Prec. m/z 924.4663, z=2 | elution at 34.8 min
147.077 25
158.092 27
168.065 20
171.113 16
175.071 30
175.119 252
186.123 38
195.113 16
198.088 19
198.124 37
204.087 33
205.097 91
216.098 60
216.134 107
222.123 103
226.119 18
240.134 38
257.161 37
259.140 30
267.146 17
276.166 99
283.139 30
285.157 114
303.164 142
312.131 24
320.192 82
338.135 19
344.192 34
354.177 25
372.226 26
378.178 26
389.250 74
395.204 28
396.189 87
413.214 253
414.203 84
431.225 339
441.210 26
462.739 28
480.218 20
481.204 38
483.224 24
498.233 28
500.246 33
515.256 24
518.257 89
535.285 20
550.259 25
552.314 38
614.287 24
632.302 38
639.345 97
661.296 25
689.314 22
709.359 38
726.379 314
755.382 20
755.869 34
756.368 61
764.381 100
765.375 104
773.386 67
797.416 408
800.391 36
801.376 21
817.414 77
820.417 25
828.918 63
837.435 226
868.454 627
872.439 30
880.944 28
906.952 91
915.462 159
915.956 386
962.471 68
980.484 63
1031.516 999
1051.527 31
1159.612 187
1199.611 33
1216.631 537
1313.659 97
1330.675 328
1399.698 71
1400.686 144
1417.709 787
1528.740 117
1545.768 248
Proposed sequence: SSKQSNGKYAASSYLTR - confident
Modified residues: none
Elemental formula: C78H126N24O28
Precursor error: +0.4 ppm
Matched intensity: 87%
Stretches of unproven order: none
Peak identities:
  175.119 y1 +R
  276.166 y2 +T
  389.250 y3 +L
  552.314 y4 +Y
  639.345 y5 +S
  726.379 y6 +S
  797.416 y7 +A
  868.454 y8 +A
  1031.516 y9 +Y
  1159.612 y10 +K
  1216.631 y11 +G
  1330.675 y12 +N
  1417.709 y13 +S
  709.359 y13++
  1545.768 y14 +Q
  773.386 y14++
  837.435 y15++ +K
  880.944 y16++ +S
  175.071 b2 +SS
  303.164 b3 +K
  431.225 b4 +Q
  518.257 b5 +S
  632.302 b6 +N
  689.314 b7 +G
  817.414 b8 +K
  980.484 b9 +Y
  1051.527 b10 +A
  158.092 y1-NH3
  259.140 y2-NH3
  372.226 y3-NH3
  535.285 y4-NH3
  1199.611 y11-NH3
  1313.659 y12-NH3
  1399.698 y13-H2O
  1400.686 y13-NH3
  1528.740 y14-NH3
  764.381 y14-H2O++
  828.918 y15-NH3++
  872.439 y16-NH3++
  285.157 b3-H2O
  413.214 b4-H2O
  414.203 b4-NH3
  500.246 b5-H2O
  614.287 b6-H2O
  800.391 b8-NH3
  962.471 b9-H2O
  147.077 a2
  915.462 precursor-H2O++
  915.956 precursor-NH3++
  186.123 internal-GK
  198.088 internal-QS-H2O
  198.124 internal-SK-H2O
  216.098 internal-QS
  216.134 internal-SK
  257.161 internal-KQ
  338.135 internal-SSY
  344.192 internal-SKQ

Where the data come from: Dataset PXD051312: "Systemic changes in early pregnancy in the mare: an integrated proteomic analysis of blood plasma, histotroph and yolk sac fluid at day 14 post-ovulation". The sample under study is from Equus caballus. The digestion used trypsin. Ions fragmented via HCD.